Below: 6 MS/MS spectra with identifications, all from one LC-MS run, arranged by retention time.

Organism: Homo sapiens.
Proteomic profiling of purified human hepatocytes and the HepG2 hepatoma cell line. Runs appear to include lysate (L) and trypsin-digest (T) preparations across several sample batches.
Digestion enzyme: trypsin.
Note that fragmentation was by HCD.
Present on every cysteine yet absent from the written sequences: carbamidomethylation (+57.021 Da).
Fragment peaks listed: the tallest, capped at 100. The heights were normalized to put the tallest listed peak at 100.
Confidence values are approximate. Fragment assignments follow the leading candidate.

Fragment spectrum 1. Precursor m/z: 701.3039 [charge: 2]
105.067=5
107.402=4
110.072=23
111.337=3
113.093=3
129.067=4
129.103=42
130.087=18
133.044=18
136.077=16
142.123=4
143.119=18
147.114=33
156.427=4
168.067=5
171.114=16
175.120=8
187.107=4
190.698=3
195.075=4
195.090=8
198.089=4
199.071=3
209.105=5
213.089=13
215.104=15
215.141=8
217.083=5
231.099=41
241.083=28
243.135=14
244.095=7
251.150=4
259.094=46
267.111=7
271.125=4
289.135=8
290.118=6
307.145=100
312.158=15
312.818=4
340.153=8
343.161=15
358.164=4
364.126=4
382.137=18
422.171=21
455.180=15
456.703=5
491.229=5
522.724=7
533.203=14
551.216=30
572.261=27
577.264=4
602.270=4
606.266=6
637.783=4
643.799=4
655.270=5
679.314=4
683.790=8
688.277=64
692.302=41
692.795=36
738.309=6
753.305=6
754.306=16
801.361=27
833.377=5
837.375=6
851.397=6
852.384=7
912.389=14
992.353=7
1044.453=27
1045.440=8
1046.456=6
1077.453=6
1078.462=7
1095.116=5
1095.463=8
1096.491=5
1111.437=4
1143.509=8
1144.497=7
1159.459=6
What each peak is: 147.11 [y_1], 307.15 [y_2], 422.17 [y_3], 551.22 [y_4], 688.28 [y_5], 801.36 [y_6], 1044.45 [y_8], 522.72 [y_8++], 1143.51 [y_9], 572.26 [y_9++], 259.09 [b_2], 358.16 [b_3], 851.40 [b_7], 1095.46 [b_9], 129.10 [y_1-H2O], 130.09 [y_1-NH3], 289.14 [y_2-H2O], 290.12 [y_2-NH3], 533.20 [y_4-H2O], 912.39 [y_7-NH3], 456.70 [y_7-NH3++], 241.08 [b_2-H2O], 340.15 [b_3-H2O], 455.18 [b_4-H2O], 833.38 [b_7-H2O], 1077.45 [b_9-H2O], 231.10 [a_2], 692.30 [parent-H2O++], 692.80 [parent-NH3++], 187.11 [internal VN[+0.9840]-CO], 215.10 [internal VN[+0.9840]], 244.10 [internal N[+0.9840]Q], 251.15 [internal IH], 267.11 [internal HE], 343.16 [internal VN[+0.9840]Q], 364.13 [internal HED-H2O], 382.14 [internal HED], 110.07 [imm(H)], 133.04 [imm(C(cam))], 1078.46 [b_9-H2O iso1]
Leading candidate: EEVN[+0.9840]QIHEDCK
Reliability: probable, 95%
Competing matches: EEVNQ[+0.9840]IHEDCK - outside chance, 5%
Source protein: Alanine--glyoxylate aminotransferase 2, mitochondrial (AGXT2, Q9BYV1) | Organism: Homo sapiens

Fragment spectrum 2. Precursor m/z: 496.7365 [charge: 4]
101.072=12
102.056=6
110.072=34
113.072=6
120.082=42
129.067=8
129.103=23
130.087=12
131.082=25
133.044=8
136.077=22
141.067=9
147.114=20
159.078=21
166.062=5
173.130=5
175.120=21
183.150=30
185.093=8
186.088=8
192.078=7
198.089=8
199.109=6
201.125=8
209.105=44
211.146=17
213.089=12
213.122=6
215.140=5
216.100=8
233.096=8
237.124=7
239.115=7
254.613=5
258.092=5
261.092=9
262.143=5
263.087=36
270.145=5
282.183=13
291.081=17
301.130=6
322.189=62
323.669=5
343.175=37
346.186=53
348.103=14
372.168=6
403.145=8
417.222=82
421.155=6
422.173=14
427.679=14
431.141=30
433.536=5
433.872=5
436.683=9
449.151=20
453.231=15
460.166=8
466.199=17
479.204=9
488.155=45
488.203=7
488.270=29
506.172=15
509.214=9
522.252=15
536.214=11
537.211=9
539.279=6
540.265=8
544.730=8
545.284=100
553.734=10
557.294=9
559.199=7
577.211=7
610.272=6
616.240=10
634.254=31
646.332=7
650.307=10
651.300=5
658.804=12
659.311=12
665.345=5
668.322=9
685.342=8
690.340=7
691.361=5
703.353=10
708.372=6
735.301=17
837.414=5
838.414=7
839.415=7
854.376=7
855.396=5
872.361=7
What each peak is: 147.11 [y_1], 262.14 [y_2], 422.17 [y_3], 634.25 [y_5], 735.30 [y_6], 872.36 [y_7], 436.68 [y_7++], 553.73 [y_9++], 610.27 [y_10++], 658.80 [y_11++], 209.11 [b_2], 322.19 [b_3], 453.23 [b_4], 540.27 [b_5], 668.32 [b_6], 129.10 [y_1-H2O], 130.09 [y_1-NH3], 616.24 [y_5-H2O], 427.68 [y_7-H2O++], 509.21 [y_8-H2O++], 544.73 [y_9-H2O++], 522.25 [b_5-H2O], 650.31 [b_6-H2O], 651.30 [b_6-NH3], 282.18 [internal PLA], 372.17 [internal AYH], 101.07 [imm(Q)], 110.07 [imm(H)], 133.04 [imm(C(cam))], 136.08 [imm(Y)], 659.31 [y_11++ iso1]
Leading candidate: AHLMSQPLAYHTPDCN[+0.9840]K
Reliability: secure, 99%
Source protein: Betaine--homocysteine S-methyltransferase 1 (BHMT, Q93088) | Organism: Homo sapiens

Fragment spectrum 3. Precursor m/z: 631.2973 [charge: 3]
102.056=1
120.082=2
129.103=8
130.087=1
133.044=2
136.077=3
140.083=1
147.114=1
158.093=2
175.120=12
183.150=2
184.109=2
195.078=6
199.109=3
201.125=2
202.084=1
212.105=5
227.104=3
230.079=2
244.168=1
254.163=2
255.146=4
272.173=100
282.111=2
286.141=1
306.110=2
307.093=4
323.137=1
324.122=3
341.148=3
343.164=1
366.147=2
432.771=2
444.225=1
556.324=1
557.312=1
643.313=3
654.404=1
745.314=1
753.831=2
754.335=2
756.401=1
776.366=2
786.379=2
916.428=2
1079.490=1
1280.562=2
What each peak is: 175.12 [y_1], 272.17 [y_2], 444.23 [y_4], 557.31 [y_5], 786.38 [y_7], 776.37 [y_13++], 212.11 [b_2], 341.15 [b_3], 158.09 [y_1-NH3], 254.16 [y_2-H2O], 255.15 [y_2-NH3], 195.08 [b_2-NH3], 323.14 [b_3-H2O], 324.12 [b_3-NH3], 184.11 [a_2], 199.11 [internal PE-CO], 202.08 [internal SN], 227.10 [internal PE], 230.08 [internal ND], 286.14 [internal DLG], 343.16 [internal NDL], 102.06 [imm(E)], 133.04 [imm(C(cam))], 136.08 [imm(Y)]
Leading candidate: NPESNYCLKNDLGN[+0.9840]PR
Reliability: probable, 90%

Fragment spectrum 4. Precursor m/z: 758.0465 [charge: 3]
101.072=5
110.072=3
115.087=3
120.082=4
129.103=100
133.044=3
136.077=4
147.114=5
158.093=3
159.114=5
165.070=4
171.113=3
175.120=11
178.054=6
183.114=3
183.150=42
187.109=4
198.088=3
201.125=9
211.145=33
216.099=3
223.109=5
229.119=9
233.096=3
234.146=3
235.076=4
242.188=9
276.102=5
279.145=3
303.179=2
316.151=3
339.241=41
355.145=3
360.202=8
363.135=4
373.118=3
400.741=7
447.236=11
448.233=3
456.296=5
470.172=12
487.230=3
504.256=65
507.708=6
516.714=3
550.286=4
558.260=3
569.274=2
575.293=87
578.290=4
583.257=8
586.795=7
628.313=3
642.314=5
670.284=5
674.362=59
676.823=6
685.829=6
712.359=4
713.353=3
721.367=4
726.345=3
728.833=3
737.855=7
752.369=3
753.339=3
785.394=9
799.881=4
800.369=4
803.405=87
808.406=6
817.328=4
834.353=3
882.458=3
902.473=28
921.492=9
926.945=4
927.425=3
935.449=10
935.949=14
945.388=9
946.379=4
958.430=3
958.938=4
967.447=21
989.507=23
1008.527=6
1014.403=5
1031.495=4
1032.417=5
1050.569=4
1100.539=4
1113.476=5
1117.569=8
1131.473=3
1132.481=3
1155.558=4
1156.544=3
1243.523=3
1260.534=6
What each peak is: 175.12 [y_1], 303.18 [y_3], 360.20 [y_4], 447.24 [y_5], 504.26 [y_6], 575.29 [y_7], 674.36 [y_8], 803.41 [y_9], 902.47 [y_10], 989.51 [y_11], 1117.57 [y_12], 967.45 [y_19++], 1031.50 [y_20++], 211.15 [b_2], 339.24 [b_3], 808.41 [b_7], 921.49 [b_8], 1008.53 [b_9], 1155.56 [b_10], 578.29 [b_10++], 642.31 [b_11++], 685.83 [b_12++], 799.88 [b_14++], 158.09 [y_1-NH3], 487.23 [y_6-NH3], 279.15 [y_7-H2O++], 785.39 [y_9-H2O], 1100.54 [y_12-NH3], 550.29 [y_12-H2O++], 935.45 [y_19-CH4SO++], 958.94 [y_19-NH3++], 569.27 [b_10-H2O++], 676.82 [b_12-H2O++], 183.15 [a_2], 752.37 [parent-NH3+++], 159.11 [internal SV-CO], 171.11 [internal VA], 183.11 [internal LS-H2O], 187.11 [internal SV], 198.09 [internal QS-H2O], 201.13 [internal LS], 216.10 [internal QS], 229.12 [internal DL], 235.08 [internal SM[+15.9949]], 242.19 [internal LK], 276.10 [internal M[+15.9949]Q], 316.15 [internal DLS], 355.15 [internal PPC], 363.14 [internal SM[+15.9949]Q], 373.12 [internal PCD], 470.17 [internal PPCD], 583.26 [internal PPCDL], 101.07 [imm(Q)], 133.04 [imm(C(cam))], 935.95 [y_19-CH4SO++ iso1]
Leading candidate: PLKPPCDLSM[+15.9949]QSVEVAGSGGAR
Reliability: secure, 99%
Source protein: Long-chain-fatty-acid--CoA ligase 1 (ACSL1, P33121) | Organism: Homo sapiens

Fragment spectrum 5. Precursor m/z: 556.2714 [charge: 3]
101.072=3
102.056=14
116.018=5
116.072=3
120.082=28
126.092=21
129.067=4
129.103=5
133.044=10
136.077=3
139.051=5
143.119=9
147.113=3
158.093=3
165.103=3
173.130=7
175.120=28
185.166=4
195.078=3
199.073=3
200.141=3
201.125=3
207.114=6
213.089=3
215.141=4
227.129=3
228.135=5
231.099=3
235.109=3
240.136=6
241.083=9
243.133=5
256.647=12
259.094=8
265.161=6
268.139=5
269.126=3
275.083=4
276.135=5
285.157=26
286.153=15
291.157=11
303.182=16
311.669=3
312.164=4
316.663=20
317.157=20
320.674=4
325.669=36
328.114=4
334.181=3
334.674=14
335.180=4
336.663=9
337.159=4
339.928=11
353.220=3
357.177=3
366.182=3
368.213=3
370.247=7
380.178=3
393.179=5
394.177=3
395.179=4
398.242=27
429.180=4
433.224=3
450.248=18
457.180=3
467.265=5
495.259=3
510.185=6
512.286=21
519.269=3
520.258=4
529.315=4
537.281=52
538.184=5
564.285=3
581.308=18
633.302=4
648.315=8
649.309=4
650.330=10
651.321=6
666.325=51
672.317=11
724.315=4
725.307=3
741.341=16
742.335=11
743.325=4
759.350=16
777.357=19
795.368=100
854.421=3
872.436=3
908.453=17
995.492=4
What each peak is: 175.12 [y_1], 303.18 [y_2], 450.25 [y_3], 537.28 [y_4], 666.33 [y_5], 795.37 [y_6], 908.45 [y_7], 995.49 [y_8], 285.16 [b_2], 398.24 [b_3], 512.29 [b_4], 256.65 [b_4++], 672.32 [b_5], 336.66 [b_5++], 759.35 [b_6], 380.18 [b_6++], 872.44 [b_7], 158.09 [y_1-NH3], 286.15 [y_2-NH3], 433.22 [y_3-NH3], 519.27 [y_4-H2O], 520.26 [y_4-NH3], 648.32 [y_5-H2O], 777.36 [y_6-H2O], 495.26 [b_4-NH3], 741.34 [b_6-H2O], 854.42 [b_7-H2O], 143.12 [a_1], 370.25 [a_3], 173.13 [internal SI-CO], 200.14 [internal NI-CO], 201.13 [internal SI], 207.11 [internal SF-CO], 215.14 [internal IE-CO], 228.14 [internal NI], 231.10 [internal EE-CO], 235.11 [internal SF], 241.08 [internal EE-H2O], 243.13 [internal IE], 259.09 [internal EE], 275.08 [internal NC], 276.14 [internal FQ], 101.07 [imm(Q)], 102.06 [imm(E)], 120.08 [imm(F)], 133.04 [imm(C(cam))]
Leading candidate: [+42.0106]-KNINCSIEESFQR
Reliability: secure, 99%
Source protein: Hydroxymethylglutaryl-CoA lyase, mitochondrial (HMGCL, P35914) | Organism: Homo sapiens

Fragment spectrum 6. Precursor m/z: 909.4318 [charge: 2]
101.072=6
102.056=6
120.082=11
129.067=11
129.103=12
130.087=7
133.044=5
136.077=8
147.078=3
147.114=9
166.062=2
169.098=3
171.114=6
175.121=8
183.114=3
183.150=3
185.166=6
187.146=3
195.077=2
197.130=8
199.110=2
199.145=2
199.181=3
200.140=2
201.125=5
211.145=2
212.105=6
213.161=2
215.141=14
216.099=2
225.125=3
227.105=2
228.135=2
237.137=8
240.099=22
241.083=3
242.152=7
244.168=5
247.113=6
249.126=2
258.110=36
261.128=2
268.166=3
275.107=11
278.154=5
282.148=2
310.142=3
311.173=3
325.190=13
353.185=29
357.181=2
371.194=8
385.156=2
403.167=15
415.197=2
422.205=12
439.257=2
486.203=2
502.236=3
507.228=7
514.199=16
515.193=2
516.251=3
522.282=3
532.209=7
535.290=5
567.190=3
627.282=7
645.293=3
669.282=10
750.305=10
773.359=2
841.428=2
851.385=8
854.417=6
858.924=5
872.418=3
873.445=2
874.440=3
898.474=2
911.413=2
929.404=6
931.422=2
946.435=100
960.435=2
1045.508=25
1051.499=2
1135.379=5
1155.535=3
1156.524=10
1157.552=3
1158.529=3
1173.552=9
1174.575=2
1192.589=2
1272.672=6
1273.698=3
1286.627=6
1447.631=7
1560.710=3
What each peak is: 147.11 [y_1], 278.15 [y_2], 507.23 [y_4], 750.31 [y_6], 946.44 [y_8], 1045.51 [y_9], 1173.55 [y_10], 1286.63 [y_11], 532.21 [b_4], 645.29 [b_5], 773.36 [b_6], 872.42 [b_7], 129.10 [y_1-H2O], 130.09 [y_1-NH3], 261.13 [y_2-NH3], 929.40 [y_8-NH3], 1155.54 [y_10-H2O], 1156.52 [y_10-NH3], 241.08 [b_2-H2O], 514.20 [b_4-H2O], 627.28 [b_5-H2O], 854.42 [b_7-H2O], 1051.50 [b_9-NH3], 102.06 [a_1], 311.17 [internal PVN], 325.19 [internal QVP], 403.17 [internal Q[+0.9840]IC], 516.25 [internal Q[+0.9840]ICL], 669.28 [internal PVNEND], 101.07 [imm(Q)], 133.04 [imm(C(cam))]
Leading candidate: EQ[+0.9840]ICLQVPVNENDMK
Reliability: probable, 85%
Competing matches: EQICLQ[+0.9840]VPVNENDMK - outside chance, 15%
Source protein: 5-formyltetrahydrofolate cyclo-ligase (MTHFS, P49914) | Organism: Homo sapiens